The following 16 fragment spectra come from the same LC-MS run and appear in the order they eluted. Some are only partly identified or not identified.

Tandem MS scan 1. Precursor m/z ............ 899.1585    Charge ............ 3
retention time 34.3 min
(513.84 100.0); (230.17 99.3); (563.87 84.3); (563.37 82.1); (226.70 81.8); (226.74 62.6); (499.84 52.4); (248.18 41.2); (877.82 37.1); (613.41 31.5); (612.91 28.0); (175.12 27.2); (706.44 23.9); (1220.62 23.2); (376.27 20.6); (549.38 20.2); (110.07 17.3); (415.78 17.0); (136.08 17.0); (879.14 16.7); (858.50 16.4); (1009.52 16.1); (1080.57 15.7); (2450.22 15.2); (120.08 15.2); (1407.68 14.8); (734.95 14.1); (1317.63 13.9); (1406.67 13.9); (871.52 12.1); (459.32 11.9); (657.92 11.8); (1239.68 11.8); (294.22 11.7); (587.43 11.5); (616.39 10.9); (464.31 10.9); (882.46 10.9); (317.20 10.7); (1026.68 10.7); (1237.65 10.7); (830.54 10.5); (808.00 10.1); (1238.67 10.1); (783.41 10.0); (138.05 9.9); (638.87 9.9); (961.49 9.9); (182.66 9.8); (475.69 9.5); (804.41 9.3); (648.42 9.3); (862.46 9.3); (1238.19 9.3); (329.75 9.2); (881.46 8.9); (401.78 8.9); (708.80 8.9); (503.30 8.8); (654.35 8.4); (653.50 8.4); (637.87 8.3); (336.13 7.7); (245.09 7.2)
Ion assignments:
136.08,imm. Y
175.12,y1+
230.17,tag ion
294.22,b1++
415.78,b4++
464.31,b5++
513.84,b6++
563.37,b7++
563.87,b7++ iso1
587.43,b1+
612.91,b8++
613.41,b8++ iso1
648.42,b9++
808.00,b12++
830.54,b4+
881.46,y7+
882.46,y7+ iso1
961.49,y19++
1009.52,y9+
1026.68,b6+
1080.57,y10+
1220.62,y12-CH4SO+
1406.67,y14-CH4SO+
1407.68,y14-CH4SO+ iso1
Ranked matches:
- (+229.16)-K(+229.16)VSGPVVVADGM(+15.99)AGAAMYELVR picked at isotope +1 (0.99)
Source protein: V-type proton ATPase catalytic subunit A (VHA-A, O23654) | Neutral mass: 2694.454 Da (M+1 peak)

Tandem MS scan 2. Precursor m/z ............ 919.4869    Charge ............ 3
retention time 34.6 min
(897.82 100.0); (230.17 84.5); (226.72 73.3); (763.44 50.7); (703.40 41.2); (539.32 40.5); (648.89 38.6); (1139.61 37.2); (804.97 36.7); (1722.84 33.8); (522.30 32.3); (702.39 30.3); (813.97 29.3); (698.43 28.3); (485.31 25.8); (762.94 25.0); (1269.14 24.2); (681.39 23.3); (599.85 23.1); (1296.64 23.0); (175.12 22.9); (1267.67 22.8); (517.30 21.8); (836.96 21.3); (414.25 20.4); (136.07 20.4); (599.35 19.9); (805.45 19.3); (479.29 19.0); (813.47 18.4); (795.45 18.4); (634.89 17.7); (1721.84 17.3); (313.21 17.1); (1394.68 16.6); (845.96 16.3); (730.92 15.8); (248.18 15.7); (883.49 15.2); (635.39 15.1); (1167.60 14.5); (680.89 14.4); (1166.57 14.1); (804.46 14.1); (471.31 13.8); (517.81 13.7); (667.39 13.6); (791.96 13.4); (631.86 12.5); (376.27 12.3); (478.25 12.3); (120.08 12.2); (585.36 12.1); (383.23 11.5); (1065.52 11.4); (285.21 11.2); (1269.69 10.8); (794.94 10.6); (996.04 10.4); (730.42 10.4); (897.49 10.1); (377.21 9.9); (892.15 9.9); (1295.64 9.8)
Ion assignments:
120.08,imm. F
136.07,imm. Y
175.12,y1+
230.17,tag ion
377.21,b1+
414.25,b2-CH4SO+
478.25,b2+
517.30,b5++
517.81,b5++ iso1
522.30,y5-NH3+
539.32,y5+
680.89,b8++
681.39,b8++ iso1
702.39,y6+
703.40,y6+ iso1
730.42,b9++
730.92,b9++ iso1
794.94,b10++
795.45,b10++ iso1
836.96,b11-NH3++
897.49,p-CH4SO+++
897.82,p-CH4SO+++ iso1
1065.52,y9+
1166.57,y10+
1295.64,y11+
1296.64,y11+ iso1
1394.68,y12+
1721.84,y15+
1722.84,y15+ iso1
Ranked matches:
- (+229.16)-M(+15.99)TPTK(+229.16)PMVVETFSEYPPLGR picked at isotope +2 (0.99)
Neutral mass: 2755.439 Da (M+2 peak)

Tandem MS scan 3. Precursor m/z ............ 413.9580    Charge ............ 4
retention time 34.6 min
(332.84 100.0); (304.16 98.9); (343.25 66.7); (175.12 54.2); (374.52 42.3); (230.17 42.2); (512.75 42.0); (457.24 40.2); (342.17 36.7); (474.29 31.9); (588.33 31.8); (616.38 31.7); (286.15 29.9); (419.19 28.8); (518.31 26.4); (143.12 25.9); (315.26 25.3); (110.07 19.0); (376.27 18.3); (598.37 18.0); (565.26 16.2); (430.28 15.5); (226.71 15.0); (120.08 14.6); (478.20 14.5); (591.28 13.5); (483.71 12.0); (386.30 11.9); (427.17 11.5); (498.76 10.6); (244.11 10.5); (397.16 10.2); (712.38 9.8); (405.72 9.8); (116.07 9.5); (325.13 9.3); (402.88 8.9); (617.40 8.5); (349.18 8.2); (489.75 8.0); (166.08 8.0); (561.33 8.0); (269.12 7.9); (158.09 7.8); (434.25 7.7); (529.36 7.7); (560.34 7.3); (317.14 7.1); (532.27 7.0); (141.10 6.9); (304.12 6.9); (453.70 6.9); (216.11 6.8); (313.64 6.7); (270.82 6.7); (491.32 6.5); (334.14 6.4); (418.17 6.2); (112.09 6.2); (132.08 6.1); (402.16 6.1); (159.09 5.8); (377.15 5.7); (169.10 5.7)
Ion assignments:
112.09,imm. R-NH3
158.09,y1-NH3+
175.12,y1+
230.17,tag ion
286.15,y2-H2O+
304.16,y2+
315.26,a1+
343.25,b1+
402.16,y3-NH3+
418.17,y7-H2O++
419.19,y3+
427.17,y7++
474.29,b2+
483.71,y8++
532.27,y4+
560.34,a3+
588.33,b3+
Ranked matches:
- (+229.16)-IMNVLGEPIDER + a calcium ion in place of two protons (+37.947 Da) (site open) (0.90)
Neutral mass: 1651.803 Da

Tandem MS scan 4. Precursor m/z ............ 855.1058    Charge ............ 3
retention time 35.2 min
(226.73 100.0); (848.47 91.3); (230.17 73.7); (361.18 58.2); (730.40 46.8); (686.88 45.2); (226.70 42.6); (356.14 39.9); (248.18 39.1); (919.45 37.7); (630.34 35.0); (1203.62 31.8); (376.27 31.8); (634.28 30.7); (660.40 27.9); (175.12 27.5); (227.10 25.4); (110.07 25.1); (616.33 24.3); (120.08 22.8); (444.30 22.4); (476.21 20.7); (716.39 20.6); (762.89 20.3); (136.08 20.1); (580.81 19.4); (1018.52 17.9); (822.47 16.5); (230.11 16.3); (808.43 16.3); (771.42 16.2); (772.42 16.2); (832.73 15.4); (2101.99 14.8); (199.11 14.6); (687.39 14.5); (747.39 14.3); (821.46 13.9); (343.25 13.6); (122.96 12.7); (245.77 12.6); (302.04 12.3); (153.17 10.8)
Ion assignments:
175.12,y1+
230.17,tag ion
356.14,int PEE
361.18,y3+
476.21,y4+
634.28,y6+
660.40,b4+
848.47,b6+
919.45,y9+
1018.52,y10+
1203.62,b9+
Ranked matches:
- (+229.16)-AVM(+15.99)ISTPEEITQVATISAN(+0.98)GER (0.90)
Neutral mass: 2562.296 Da

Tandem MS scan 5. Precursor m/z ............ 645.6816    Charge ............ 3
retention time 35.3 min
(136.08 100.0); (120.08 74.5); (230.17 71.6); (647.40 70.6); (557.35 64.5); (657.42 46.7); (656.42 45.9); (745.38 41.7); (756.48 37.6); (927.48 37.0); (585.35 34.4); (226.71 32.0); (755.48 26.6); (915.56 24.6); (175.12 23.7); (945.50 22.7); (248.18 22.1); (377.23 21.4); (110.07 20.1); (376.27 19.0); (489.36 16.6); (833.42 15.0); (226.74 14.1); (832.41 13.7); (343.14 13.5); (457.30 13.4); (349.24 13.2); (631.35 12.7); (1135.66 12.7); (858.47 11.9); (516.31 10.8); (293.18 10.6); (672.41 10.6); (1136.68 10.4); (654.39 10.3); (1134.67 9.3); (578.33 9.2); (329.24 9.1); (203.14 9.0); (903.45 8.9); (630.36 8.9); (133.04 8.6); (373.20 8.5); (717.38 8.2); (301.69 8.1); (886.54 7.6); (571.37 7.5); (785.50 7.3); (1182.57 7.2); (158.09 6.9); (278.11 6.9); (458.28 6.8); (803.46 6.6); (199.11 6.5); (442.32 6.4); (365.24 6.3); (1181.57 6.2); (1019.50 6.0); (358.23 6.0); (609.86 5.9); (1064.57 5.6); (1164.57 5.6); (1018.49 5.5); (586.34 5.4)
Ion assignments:
136.08,imm. Y
158.09,y1-NH3+
175.12,y1+
230.17,tag ion
329.24,b1+
373.20,y6++
442.32,b2+
516.31,y4+
557.35,b3+
656.42,b4+
745.38,y6+
755.48,b5+
832.41,y7+
903.45,y8+
Ranked matches:
- (+229.16)-VLDVVYNASNN(+0.98)ELVR (0.55)
- (+229.16)-VLDVVYNASN(+0.98)NELVR (0.40)
The peaks do not settle the modification site.
Source protein: Small ribosomal subunit protein eS8z (RPS8A, Q93VG5) | Neutral mass: 1934.023 Da

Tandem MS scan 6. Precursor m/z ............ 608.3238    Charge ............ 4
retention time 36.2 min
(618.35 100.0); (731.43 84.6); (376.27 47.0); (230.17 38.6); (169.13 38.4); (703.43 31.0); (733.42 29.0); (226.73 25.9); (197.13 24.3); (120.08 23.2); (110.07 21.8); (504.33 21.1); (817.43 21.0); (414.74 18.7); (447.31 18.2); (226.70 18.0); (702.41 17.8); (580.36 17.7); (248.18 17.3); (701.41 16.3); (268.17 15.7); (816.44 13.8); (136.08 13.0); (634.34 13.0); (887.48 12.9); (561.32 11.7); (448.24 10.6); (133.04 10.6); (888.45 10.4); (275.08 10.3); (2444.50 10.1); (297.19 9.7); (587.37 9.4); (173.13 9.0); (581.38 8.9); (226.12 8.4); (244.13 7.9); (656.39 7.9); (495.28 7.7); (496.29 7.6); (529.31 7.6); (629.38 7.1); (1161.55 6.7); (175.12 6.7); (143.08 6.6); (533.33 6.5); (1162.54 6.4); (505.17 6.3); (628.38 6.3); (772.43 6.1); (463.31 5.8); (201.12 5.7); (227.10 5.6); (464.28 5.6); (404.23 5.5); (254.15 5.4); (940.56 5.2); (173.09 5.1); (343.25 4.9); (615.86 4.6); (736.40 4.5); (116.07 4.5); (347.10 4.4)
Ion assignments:
133.04,imm. C(cam)
226.12,int AAT-H2O
230.17,tag ion
244.13,int AAT
268.17,int GLP
347.10,int C(+57.02)AD
376.27,y1+
447.31,y2+
448.24,b2+
504.33,y3+
533.33,a3+
561.32,b3+
587.37,y4+
618.35,b4+
701.41,y5+
703.43,a5+
731.43,b5+
816.44,y6+
887.48,y7+
1161.55,y9+
1162.54,y9+ iso1
Ranked matches:
- (+229.16)-MSLGLPVAATVNC(+57.02)ADNT(-18.01)GAK(+229.16) (0.90)
Neutral mass: 2429.266 Da

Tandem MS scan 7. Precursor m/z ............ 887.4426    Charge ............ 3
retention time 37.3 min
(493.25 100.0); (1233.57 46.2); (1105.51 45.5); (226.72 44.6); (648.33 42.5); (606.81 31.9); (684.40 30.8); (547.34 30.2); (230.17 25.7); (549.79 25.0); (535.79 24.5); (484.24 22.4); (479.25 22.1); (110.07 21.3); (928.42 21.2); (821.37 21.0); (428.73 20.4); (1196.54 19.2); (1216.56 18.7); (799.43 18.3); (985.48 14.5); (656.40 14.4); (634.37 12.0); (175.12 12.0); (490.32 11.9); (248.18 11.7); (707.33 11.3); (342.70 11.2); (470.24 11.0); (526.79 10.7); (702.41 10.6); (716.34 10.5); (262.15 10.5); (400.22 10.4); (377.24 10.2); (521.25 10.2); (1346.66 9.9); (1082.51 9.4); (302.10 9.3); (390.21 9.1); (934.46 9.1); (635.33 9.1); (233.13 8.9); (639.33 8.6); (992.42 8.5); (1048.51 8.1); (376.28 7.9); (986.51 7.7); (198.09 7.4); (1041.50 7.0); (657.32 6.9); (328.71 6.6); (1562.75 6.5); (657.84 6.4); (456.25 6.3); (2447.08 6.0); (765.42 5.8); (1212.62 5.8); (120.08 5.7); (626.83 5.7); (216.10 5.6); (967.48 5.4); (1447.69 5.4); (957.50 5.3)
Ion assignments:
110.07,imm. H
120.08,imm. F
175.12,y1+
198.09,int NT-H2O
216.10,int NT
230.17,tag ion
262.15,y2+
302.10,int N(+0.98)GE
342.70,b4++
377.24,b1+
390.21,y3+
400.22,b5++
428.73,b6++
484.24,b7-H2O++
490.32,b2+
493.25,b7++
521.25,y4+
547.34,b3+
549.79,b8++
606.81,b9++
648.33,b10-H2O++
656.40,a4+
684.40,b4+
707.33,y5+
799.43,b5+
821.37,y6+
934.46,y7+
957.50,a7+
967.48,b7-H2O+
985.48,b7+
1105.51,y9+
1212.62,b9+
1216.56,y10-NH3+
1233.57,y10+
1346.66,y11+
1447.69,y12+
Ranked matches:
- (+229.16)-FLGHN(+0.98)GEINTIQGNLNWMQSR picked at isotope +1 (0.90)
Neutral mass: 2659.306 Da (M+1 peak)

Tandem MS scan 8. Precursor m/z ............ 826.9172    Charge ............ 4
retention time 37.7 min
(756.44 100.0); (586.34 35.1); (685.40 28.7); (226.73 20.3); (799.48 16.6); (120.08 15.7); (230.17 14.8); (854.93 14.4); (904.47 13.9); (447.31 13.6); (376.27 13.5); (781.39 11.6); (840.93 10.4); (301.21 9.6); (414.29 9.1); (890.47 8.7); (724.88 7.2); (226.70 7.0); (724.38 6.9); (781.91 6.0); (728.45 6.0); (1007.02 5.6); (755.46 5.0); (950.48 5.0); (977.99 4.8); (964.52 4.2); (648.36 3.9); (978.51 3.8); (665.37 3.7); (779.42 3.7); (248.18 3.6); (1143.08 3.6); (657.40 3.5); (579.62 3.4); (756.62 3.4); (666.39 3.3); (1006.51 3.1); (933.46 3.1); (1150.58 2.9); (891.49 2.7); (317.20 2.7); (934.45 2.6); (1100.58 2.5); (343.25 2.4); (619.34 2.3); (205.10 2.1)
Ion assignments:
120.08,imm. F
230.17,tag ion
317.20,b1+
376.27,y1+
447.31,y2+
648.36,y3-NH3+
665.37,y3+
724.38,b11++
724.88,b11++ iso1
779.42,y4+
781.39,b12++
781.91,b12++ iso1
854.93,b13++
904.47,b14++
933.46,y6-NH3+
934.45,y6-NH3+ iso1
950.48,y6+
977.99,b15++
1006.51,b16++
1007.02,b16++ iso1
Ranked matches:
- (+229.16)-SGPYGQIFRPDNFVFGQSGAGNNW(+31.99)AK(+229.16) (0.40)
Neutral mass: 3303.640 Da

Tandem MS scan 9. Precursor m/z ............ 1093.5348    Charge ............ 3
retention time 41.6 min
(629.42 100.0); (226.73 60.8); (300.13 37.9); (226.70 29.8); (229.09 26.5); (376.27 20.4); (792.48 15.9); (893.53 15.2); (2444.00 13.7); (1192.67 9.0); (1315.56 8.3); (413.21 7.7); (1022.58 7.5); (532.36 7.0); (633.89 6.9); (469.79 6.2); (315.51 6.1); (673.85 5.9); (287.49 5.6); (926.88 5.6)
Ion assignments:
229.09,b2+
300.13,b3+
376.27,y1+
413.21,b4+
532.36,y3+
629.42,y4+
792.48,y5+
893.53,y6+
1022.58,y7+
1192.67,y9+
Ranked matches:
- NNAIVC(+57.02)NIGHFDNEIDM(+15.99)LGLETYPGVK(+229.16) (0.90)
Neutral mass: 3277.583 Da

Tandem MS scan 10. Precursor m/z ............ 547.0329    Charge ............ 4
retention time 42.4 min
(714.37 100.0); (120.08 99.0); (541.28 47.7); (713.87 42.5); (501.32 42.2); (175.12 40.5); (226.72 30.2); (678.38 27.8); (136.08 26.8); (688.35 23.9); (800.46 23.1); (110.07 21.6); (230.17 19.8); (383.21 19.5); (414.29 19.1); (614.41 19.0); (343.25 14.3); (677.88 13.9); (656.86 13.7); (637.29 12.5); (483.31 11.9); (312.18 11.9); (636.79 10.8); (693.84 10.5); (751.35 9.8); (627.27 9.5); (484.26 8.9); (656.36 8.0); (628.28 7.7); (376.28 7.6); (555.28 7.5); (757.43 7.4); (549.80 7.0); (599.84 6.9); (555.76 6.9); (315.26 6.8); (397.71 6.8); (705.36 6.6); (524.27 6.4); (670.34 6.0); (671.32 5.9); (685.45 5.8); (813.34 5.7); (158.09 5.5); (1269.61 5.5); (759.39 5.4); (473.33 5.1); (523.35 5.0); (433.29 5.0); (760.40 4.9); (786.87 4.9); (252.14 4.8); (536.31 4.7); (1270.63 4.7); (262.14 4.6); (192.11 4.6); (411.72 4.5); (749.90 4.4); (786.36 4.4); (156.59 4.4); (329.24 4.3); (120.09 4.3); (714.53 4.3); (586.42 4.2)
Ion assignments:
110.07,imm. H
120.08,imm. F
136.08,imm. Y
156.59,y2++
158.09,y1-NH3+
175.12,y1+
192.11,y3++
230.17,tag ion
262.14,y5-H2O++
312.18,y2+
315.26,a1+
343.25,b1+
383.21,y3+
414.29,b2+
473.33,a3+
483.31,b3-H2O+
484.26,y4+
501.32,b3+
541.28,y5+
586.42,a4+
614.41,b4+
636.79,y11++
637.29,y11++ iso1
670.34,y6-H2O+
671.32,y6-NH3+
685.45,b5+
688.35,y6+
759.39,y7+
760.40,y7+ iso1
786.36,y14++
786.87,y14++ iso1
800.46,b6+
Ranked matches:
- (+229.16)-LASLADLYVNDAFGTAHR + a sodium ion in place of a proton (+21.982 Da) (site open) (0.90)
Neutral mass: 2184.102 Da

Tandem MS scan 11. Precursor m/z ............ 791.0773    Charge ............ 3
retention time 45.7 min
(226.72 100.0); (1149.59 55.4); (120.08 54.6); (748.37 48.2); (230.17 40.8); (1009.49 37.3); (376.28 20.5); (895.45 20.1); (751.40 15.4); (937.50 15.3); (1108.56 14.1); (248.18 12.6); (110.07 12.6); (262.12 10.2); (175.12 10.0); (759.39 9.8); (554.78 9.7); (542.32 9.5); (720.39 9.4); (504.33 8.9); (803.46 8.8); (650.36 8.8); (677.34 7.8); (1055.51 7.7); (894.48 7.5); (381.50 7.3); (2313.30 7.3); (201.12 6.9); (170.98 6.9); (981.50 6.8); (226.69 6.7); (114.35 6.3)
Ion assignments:
120.08,imm. F
175.12,y1+
201.12,int VT
230.17,tag ion
262.12,int FN
650.36,y6+
677.34,b5+
720.39,a6+
748.37,b6+
751.40,y7+
895.45,b7+
937.50,y9+
981.50,a8+
1009.49,b8+
1108.56,b9+
1149.59,y11+
Ranked matches:
- (+229.16)-FEGGGAFNVIPDSVTIGGTFR picked at isotope +1 (0.99)
Neutral mass: 2370.210 Da (M+1 peak)

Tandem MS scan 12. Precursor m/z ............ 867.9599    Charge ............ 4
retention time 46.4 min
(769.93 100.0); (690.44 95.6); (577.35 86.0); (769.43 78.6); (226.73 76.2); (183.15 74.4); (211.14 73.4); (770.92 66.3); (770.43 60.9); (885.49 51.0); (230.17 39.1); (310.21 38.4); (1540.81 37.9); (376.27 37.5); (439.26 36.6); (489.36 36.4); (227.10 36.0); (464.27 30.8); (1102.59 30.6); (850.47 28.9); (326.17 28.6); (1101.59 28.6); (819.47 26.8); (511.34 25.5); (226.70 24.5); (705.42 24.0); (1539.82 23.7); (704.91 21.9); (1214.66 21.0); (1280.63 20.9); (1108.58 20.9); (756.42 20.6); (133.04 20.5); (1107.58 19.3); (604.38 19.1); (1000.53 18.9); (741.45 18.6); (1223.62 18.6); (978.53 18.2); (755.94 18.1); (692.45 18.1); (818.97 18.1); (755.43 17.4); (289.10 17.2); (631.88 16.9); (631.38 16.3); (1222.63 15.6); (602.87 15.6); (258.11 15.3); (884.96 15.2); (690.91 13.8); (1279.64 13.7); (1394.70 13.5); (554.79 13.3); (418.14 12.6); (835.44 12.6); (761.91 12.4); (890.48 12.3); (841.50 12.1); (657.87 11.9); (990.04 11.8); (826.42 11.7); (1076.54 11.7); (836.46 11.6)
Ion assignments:
133.04,imm. C(cam)
230.17,tag ion
310.21,int LVP
326.17,int VEP
376.27,y1+
418.14,int C(+57.02)QE
439.26,int PIVE
464.27,b2+
489.36,y2+
577.35,b3+
604.38,y3+
690.44,b4+
741.45,y4+
761.91,y12-NH3++
770.43,y12++
770.92,y12++ iso1
826.42,y13-NH3++
850.47,b5+
885.49,y6+
978.53,b6+
1000.53,y7+
1101.59,y8+
1102.59,y8+ iso1
1107.58,b7+
1108.58,b7+ iso1
1214.66,y9+
1279.64,b9+
1280.63,b9+ iso1
1539.82,y12+
1540.81,y12+ iso1
Ranked matches:
- (+229.16)-YAIIC(+57.02)QEN(+0.98)GLVPIVEPEVLTDGSHDIK(+229.16) (0.90)
Source protein: Fructose-bisphosphate aldolase 5, cytosolic (FBA5, O65581) | Neutral mass: 3467.810 Da

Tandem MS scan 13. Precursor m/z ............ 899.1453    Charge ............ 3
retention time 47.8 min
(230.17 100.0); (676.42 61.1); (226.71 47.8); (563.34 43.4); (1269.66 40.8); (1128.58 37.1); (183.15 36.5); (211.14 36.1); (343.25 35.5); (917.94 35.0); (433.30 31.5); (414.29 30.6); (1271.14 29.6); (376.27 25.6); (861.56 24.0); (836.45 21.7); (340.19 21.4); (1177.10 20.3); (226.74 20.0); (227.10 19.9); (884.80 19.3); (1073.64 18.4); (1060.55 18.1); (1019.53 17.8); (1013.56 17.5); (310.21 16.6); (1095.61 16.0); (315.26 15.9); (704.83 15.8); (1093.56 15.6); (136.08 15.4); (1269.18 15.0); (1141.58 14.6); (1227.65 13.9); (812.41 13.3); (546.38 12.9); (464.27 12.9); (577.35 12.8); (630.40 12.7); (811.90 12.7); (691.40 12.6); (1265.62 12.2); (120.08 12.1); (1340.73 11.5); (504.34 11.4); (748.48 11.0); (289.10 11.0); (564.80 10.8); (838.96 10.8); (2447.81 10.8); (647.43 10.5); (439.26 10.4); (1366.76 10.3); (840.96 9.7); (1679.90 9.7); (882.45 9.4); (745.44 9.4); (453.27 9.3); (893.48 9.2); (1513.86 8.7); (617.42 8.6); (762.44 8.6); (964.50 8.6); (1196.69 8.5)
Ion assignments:
120.08,imm. F
136.08,imm. Y
230.17,tag ion
315.26,a1+
343.25,b1+
376.27,y1+
414.29,b2+
433.30,y2+
546.38,y3+
577.35,b3+
630.40,y4-NH3+
647.43,y4+
691.40,b5+
748.48,y5+
762.44,b6+
838.96,y13++
861.56,y6+
893.48,p-NH3+++
1019.53,b8+
1095.61,y8+
1141.58,y19++
1177.10,y20++
1196.69,y9+
1366.76,y11+
1513.86,y12+
Ranked matches:
- (+229.16)-LAYGGAQEYFGITPDLTTLGK(+229.16) and a sodium ion in place of a proton (+21.982 Da), position not fixed by the fragments (0.90)
Neutral mass: 2694.414 Da

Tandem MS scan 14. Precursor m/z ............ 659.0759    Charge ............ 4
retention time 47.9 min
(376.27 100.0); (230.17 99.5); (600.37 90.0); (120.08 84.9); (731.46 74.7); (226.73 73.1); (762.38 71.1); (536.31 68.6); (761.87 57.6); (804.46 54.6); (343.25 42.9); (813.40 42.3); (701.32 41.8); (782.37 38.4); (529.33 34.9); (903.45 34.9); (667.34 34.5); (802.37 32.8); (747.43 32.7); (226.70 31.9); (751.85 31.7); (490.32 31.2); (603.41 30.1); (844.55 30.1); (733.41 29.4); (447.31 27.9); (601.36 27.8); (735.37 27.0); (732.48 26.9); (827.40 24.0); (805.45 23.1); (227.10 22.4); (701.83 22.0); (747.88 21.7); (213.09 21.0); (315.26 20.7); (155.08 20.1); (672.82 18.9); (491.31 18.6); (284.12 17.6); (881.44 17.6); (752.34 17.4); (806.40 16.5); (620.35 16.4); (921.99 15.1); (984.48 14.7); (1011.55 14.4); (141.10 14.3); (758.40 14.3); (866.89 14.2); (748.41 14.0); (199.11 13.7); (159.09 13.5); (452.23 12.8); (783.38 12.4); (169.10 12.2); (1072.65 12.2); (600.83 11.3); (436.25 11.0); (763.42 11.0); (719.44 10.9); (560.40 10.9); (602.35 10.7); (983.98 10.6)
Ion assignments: nothing assigned
Ranked matches: unidentified
Neutral mass: 2632.274 Da

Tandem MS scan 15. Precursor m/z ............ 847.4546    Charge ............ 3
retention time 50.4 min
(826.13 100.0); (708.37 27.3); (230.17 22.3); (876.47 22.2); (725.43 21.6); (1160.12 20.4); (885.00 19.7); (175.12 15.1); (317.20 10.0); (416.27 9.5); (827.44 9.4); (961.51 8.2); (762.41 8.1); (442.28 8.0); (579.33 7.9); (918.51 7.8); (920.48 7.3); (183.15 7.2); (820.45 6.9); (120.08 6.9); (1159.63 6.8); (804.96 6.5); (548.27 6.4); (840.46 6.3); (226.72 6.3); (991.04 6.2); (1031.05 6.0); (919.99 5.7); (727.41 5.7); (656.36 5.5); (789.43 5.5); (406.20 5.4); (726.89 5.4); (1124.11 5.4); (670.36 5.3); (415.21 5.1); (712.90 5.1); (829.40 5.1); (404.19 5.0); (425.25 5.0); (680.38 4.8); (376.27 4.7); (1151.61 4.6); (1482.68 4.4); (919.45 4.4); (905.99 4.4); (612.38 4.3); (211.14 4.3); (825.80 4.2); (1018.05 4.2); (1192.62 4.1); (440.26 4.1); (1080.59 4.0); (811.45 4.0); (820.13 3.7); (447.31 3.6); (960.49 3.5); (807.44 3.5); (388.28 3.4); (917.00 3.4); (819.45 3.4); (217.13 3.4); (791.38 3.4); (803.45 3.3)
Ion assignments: nothing assigned
Ranked matches: no confident match
Neutral mass: 2539.342 Da

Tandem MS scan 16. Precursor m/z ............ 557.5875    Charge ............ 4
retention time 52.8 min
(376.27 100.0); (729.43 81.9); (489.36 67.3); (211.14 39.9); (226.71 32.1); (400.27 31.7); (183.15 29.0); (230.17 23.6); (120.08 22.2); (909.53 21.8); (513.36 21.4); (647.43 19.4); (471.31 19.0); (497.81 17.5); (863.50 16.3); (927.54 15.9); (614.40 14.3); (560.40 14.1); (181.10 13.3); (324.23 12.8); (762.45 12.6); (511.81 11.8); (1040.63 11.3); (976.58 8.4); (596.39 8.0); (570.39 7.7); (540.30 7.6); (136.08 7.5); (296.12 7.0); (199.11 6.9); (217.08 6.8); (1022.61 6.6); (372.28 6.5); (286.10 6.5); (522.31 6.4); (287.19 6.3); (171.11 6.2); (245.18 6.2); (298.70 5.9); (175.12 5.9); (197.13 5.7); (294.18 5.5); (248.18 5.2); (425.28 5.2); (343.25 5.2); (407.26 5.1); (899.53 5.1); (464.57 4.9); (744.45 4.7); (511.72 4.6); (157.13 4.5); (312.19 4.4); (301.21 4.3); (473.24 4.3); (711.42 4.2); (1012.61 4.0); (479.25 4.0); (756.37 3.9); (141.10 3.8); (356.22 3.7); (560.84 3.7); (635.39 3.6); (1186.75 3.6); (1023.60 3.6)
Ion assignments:
171.11,int PT-CO
181.10,int PT-H2O
183.15,int LP-CO
199.11,int PT
211.14,int LP
217.08,int TD
230.17,tag ion
245.18,y2++
287.19,b1+
294.18,int PTL-H2O
312.19,int PTL
324.23,int LPL
372.28,a2+
376.27,y1+
400.27,b2+
425.28,int TLPL
489.36,y2+
513.36,b3+
540.30,int PLLTD
560.40,y3+
596.39,b4-H2O+
614.40,b4+
647.43,y4+
711.42,b5-H2O+
729.43,b5+
744.45,y5-H2O+
762.45,y5+
863.50,y6+
899.53,a7+
909.53,b7-H2O+
927.54,b7+
976.58,y7+
1012.61,a8+
1022.61,b8-H2O+
1023.60,b8-H2O+ iso1
1040.63,b8+
Ranked matches:
- (+229.16)-GLLTDPTLPLLTDSALK(+229.16) picked at isotope +1 (0.99)
Neutral mass: 2226.321 Da (M+1 peak)

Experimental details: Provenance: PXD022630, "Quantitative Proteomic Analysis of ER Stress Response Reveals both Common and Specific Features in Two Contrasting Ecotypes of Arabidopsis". Source organism: Arabidopsis thaliana. Whole 9-day-old seedlings treated 12 h with 5 µg/mL tunicamycin or untreated; urea lysis, TCA precipitation, trypsin digestion, TMT labelling, high-pH reverse-phase fractionation, nanoLC-MS/MS on Q Exactive Plus. Experimental condition: material: whole seedlings. Digestion: trypsin. Fragmentation technique: HCD.